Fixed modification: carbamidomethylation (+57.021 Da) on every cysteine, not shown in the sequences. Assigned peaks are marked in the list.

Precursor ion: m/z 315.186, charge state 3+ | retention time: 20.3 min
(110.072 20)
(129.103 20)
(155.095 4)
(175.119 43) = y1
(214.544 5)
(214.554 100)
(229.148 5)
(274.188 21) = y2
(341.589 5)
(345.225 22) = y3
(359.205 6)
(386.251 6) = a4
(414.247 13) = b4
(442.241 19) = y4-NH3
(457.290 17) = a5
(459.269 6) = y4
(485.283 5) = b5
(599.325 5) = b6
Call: LRGSANAVR
Est. probability: 99%
Mods: none; Calculated mass: 942.5359 Da; Share of listed intensity explained: 49%; Backbone bonds with an ion: 5 of 8; Observed mass: 942.536 Da; Order not fixed by the main ion series: L1-S4

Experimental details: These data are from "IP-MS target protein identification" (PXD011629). Enzymatic digestion was performed using trypsin. Tandem mass spectra were obtained by HCD.